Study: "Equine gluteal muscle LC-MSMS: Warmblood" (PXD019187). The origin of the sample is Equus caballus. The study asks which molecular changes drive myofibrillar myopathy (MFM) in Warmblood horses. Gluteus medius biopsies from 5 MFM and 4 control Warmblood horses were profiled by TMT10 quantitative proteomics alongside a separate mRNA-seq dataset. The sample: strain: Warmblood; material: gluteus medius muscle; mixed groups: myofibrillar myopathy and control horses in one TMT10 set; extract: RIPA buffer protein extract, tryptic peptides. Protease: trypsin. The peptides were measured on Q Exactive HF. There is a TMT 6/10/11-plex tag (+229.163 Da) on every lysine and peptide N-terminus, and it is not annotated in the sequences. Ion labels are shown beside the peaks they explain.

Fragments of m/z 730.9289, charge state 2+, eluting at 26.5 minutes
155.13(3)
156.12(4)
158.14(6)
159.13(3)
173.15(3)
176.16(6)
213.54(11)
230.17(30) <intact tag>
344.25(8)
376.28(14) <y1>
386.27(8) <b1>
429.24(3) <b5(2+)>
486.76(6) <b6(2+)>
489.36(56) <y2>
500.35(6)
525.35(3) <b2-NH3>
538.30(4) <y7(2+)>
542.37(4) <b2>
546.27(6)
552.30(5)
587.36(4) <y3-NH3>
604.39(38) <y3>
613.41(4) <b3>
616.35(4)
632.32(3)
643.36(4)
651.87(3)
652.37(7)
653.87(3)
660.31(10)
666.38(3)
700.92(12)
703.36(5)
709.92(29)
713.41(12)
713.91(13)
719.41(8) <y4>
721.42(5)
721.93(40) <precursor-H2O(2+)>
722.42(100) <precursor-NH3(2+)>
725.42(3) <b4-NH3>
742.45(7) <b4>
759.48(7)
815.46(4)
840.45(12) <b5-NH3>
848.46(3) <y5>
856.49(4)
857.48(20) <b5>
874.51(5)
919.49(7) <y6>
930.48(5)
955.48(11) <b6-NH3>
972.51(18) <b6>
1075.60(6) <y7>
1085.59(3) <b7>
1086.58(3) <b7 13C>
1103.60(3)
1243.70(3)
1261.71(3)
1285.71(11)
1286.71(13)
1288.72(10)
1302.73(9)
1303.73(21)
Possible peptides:
  RRAEDDLK: high, 99%
Modified residues: only the fixed ones; Calculated mass: 1459.8513 Da; Matched intensity: 60%; Cleavages seen: 7 of 7; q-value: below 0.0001